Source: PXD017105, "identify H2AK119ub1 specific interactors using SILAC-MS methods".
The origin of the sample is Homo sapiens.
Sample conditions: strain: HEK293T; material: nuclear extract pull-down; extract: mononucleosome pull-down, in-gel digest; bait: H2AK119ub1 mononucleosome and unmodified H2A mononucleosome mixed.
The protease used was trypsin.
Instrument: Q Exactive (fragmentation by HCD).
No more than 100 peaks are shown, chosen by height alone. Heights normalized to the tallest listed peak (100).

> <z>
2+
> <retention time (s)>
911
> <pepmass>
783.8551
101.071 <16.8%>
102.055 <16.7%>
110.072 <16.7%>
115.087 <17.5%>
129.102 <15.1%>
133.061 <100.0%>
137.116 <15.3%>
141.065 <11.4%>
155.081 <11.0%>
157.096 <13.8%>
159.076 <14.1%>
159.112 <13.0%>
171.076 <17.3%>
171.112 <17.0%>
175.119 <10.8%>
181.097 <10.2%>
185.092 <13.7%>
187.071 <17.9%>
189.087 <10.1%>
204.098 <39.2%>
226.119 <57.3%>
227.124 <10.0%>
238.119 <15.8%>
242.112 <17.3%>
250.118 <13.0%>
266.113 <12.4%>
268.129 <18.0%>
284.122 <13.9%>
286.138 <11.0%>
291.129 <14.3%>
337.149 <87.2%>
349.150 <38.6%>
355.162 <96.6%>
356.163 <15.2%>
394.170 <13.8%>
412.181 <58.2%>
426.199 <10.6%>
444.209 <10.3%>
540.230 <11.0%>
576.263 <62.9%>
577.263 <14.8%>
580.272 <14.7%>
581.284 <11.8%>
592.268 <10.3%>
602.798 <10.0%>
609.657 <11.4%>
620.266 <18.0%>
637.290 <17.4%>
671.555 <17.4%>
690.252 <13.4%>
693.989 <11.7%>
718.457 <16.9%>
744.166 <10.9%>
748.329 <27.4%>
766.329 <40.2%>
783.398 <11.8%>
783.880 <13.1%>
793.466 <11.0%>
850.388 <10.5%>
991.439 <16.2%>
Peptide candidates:
- E(cam)PQPEQPQPSTSAN: 35%
- (cam)-EPQPEQPQPSTSAN: 30%
- EPQPE(cam)QPQPSTSAN: 5%
Positional isomers that this scan does not fully resolve.
Observed mass: 1565.696 Da
Assigned peaks (top candidate): 133.061 y1, 204.098 y2, 291.129 y3, 576.263 y6, 284.122 b2, 412.181 b3, 766.329 b6, 991.439 b8, 187.071 y2-NH3, 266.113 b2-H2O, 394.170 b3-H2O, 620.266 b5-H2O, 748.329 b6-H2O, 159.076 a1, 268.129 PST-H2O internal, 286.138 PST internal, 337.149 QPE-H2O internal, 355.162 QPE internal, 444.209 PSTSA internal, 580.272 PQPEQ internal, 101.071 immonium Q, 102.055 immonium E, 356.163 QPE internal+i, 577.263 y6+i